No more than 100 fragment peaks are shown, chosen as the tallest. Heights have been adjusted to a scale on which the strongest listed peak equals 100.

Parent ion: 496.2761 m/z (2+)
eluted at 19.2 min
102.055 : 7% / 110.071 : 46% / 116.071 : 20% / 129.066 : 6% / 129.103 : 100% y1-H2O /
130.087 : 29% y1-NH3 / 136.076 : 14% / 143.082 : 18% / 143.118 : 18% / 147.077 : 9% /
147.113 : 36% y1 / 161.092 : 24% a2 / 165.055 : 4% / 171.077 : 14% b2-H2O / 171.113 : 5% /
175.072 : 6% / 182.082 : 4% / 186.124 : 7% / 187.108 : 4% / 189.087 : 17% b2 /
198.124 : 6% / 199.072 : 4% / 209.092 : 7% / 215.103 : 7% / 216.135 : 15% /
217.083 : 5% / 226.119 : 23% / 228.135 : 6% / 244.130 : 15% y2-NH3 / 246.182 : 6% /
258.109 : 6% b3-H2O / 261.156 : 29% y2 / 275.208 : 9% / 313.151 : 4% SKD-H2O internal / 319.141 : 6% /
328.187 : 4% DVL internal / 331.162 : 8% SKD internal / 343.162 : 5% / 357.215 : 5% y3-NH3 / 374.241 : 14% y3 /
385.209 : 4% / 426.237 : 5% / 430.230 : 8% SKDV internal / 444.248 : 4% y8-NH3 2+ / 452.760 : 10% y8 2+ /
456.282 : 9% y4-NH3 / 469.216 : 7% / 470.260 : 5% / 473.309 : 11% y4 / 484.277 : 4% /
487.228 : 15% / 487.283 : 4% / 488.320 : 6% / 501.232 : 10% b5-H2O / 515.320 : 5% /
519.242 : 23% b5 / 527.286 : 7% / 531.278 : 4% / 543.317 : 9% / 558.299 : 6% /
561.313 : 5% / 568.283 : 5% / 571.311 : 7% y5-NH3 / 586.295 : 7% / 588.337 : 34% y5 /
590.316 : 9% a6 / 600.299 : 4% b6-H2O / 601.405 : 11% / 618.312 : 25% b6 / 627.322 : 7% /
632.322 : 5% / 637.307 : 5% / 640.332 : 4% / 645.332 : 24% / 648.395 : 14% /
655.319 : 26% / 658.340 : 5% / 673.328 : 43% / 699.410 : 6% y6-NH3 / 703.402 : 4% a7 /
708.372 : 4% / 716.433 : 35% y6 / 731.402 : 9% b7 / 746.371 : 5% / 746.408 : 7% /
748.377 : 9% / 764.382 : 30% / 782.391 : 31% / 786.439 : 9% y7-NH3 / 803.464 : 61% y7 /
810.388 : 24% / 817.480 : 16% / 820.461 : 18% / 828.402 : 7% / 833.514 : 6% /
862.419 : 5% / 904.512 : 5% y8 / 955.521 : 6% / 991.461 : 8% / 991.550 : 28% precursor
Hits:
  STSKDVLNK [99%]
Modifications: none | Molecular formula: C41H74N12O16 | Precursor error: +3.1 ppm | Intensity explained: 47% | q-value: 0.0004 | Protein's organism: Homo sapiens

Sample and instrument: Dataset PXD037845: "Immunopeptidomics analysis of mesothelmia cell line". The sample was sourced from Homo sapiens. These peptides were analyzed without prior protease digestion. Which instrument? Orbitrap Fusion.